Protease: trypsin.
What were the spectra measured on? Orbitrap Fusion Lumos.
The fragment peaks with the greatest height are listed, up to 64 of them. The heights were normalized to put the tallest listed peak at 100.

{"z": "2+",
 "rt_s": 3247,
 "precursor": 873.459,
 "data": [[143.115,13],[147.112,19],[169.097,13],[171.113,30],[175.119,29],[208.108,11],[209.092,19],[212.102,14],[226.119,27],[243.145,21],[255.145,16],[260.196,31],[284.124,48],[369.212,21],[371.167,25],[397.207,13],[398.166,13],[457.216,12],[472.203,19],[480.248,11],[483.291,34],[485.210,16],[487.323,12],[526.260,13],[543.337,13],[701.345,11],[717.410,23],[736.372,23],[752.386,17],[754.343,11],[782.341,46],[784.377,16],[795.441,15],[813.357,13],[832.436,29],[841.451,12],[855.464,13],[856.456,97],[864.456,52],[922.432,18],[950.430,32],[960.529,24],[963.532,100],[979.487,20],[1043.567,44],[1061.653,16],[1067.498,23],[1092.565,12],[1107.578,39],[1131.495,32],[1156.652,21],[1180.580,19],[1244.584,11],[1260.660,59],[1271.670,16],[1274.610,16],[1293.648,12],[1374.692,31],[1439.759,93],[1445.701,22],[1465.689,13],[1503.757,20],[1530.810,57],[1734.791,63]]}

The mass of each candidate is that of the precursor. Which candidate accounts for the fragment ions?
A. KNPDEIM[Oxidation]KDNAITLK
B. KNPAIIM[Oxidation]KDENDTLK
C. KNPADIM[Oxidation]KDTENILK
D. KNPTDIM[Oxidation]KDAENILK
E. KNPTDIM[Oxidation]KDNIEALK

C, peptide KNPADIM[Oxidation]KDTENILK.

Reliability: 99%
Peak labels: y1 (147.112), y2 (260.196), y4 (487.323), y6 (717.410), y7 (832.436), y8 (960.529), y9 (1107.578), y13 (1503.757), y13 2+ (752.386), b2 (243.145), b5 (526.260), y9-CH4SO (1043.567), y10-CH4SO (1156.652), y11-CH4SO (1271.670), y13-CH4SO (1439.759), b2-NH3 (226.119), prec-CH4SO 2+ (841.451), prec-H2O 2+ (864.456)
Probable co-eluting peptide: AVAVAGMGPEPGDDQDKDKGNVYQR (3+), giving b2 (171.113), y1 (175.119), y6 (736.372), y8 (979.487), y12 (1465.689), y15 (1734.791)